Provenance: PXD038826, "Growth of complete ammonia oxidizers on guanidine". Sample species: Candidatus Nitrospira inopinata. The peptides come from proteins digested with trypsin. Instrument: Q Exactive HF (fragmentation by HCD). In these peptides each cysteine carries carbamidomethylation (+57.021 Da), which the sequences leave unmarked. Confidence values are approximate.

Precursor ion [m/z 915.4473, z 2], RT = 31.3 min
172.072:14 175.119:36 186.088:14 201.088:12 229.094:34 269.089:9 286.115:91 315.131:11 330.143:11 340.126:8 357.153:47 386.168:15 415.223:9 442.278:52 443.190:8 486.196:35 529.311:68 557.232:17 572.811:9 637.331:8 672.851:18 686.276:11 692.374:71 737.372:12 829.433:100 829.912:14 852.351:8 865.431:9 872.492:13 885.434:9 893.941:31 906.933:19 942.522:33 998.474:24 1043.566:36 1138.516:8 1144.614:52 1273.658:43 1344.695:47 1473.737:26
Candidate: [Carbamyl]-GAGGAEAETTLHYSPAVR [high, 90%]
Calculated monoisotopic mass: 1828.8704 Da; Precursor mass error: +5.3 ppm; Share of listed intensity explained: 87%; Bonds covered: 15 of 17; Residues the ladder does not order: P15-V17
Peak annotations: 829.433 y7 | 286.115 b4 | 692.374 y6 | 529.311 y5 | 442.278 y4 | 1144.614 y10 | 1344.695 y12 | 357.153 b5 | 1273.658 y11 | 1043.566 y9 | 175.119 y1 | 486.196 b6 | 229.094 b3 | 942.522 y8 | 1473.737 y13 | 906.933 prec-NH3(2+) | 672.851 y12(2+) | 557.232 b7 | 172.072 b2 | 829.912 y16(2+) | 186.088 AGG internal | 201.088 AE internal | 737.372 y13(2+) | 686.276 b8 | 315.131 GGAE internal | 572.811 y10(2+) | 865.431 y17(2+) | 637.331 y11(2+) | 1138.516 b12